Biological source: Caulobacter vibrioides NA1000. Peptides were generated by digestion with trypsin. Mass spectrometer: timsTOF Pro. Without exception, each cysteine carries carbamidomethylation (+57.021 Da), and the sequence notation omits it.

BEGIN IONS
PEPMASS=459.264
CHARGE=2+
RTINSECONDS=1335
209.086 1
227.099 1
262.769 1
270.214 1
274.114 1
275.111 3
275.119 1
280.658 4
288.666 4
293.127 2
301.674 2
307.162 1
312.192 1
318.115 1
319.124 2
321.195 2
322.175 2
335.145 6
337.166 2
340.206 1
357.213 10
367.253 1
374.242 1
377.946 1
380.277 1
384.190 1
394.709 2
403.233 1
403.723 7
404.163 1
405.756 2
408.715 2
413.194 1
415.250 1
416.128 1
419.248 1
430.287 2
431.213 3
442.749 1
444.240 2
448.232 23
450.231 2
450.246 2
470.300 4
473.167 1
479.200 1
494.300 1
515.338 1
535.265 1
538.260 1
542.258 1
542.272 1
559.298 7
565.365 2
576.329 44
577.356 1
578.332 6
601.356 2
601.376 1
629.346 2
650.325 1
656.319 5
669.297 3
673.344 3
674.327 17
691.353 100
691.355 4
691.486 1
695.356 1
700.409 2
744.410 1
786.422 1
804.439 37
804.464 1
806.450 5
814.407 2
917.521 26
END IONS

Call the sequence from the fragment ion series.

The precursor's neutral mass is 916.513 Da, given m/z 459.264 and charge 2+.

From a start of water plus a proton (19.018), the y ions read from the C-terminal end:
y2 335.145: +316.127 = a gap that could be C(+57.02) + R
y3 448.232: +113.087 = L/I
y4 576.329: +128.097 = K
y5 691.355: +115.026 = D
y6 804.439: +113.084 = L/I
From the last y ion to the whole peptide (MH+): 113.08 = L/I

Sequence with mass gaps: LLDKL<316.127>. Leu and Ile weigh the same, so both are written L.

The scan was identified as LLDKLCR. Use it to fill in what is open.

316.127 = C(+57.02)R (calculated 316.132)
The peptide's calculated mass is 916.516 Da.

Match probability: 0.99
Ion assignments: y4++ = 288.666, y2+ = 335.145, int. LDK = 357.213, y3-NH3+ = 431.213, y3+ = 448.232, b4+ = 470.300, y4-NH3+ = 559.298, b5-H2O+ = 565.365, y4+ = 576.329, y5-H2O+ = 673.344, y5-NH3+ = 674.327, y5+ = 691.355, y6-H2O+ = 786.422, y6+ = 804.439, precursor+ = 917.521